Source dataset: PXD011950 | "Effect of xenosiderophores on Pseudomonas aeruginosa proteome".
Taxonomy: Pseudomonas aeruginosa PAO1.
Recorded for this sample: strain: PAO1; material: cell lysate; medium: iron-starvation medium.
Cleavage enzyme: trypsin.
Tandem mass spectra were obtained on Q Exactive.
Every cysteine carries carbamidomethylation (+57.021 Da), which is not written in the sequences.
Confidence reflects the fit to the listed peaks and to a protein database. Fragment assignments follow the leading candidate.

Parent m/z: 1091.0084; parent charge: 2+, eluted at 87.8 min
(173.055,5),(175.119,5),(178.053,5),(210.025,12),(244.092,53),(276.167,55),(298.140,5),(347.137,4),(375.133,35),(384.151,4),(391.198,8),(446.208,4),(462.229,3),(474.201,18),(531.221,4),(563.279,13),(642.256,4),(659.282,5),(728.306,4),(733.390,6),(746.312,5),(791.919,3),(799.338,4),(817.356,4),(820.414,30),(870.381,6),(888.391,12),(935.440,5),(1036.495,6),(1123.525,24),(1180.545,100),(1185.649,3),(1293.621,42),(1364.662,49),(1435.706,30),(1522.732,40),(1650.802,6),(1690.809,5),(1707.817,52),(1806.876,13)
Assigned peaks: 173.055 = b2 | 175.119 = y1 | 244.092 = b3 | 276.167 = y2 | 347.137 = a4 | 375.133 = b4 | 391.198 = y3 | 446.208 = a5 | 462.229 = y4 | 474.201 = b5 | 531.221 = b6 | 563.279 = y5 | 642.256 = b7-NH3 | 659.282 = b7 | 728.306 = b8-H2O | 733.390 = y7 | 746.312 = b8 | 799.338 = b9-H2O | 817.356 = b9 | 820.414 = y8 | 870.381 = b10-H2O | 888.391 = b10 | 935.440 = y9 | 1036.495 = y10 | 1123.525 = y11 | 1180.545 = y12 | 1293.621 = y13 | 1364.662 = y14 | 1435.706 = y15 | 1522.732 = y16 | 1650.802 = y17 | 1707.817 = y18 | 1806.876 = y19
ID: DGAMVGQSAALGSTDSGLTADTR - 0.99
Mods: none
Calculated monoisotopic mass: 2180.0015 Da
Precursor mass error: +0.3 ppm
Bond coverage: 20 of 22
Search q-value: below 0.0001
Source protein: chitinase (chiC, Q9I1H5)
Precursor neutral mass: 2180.002 Da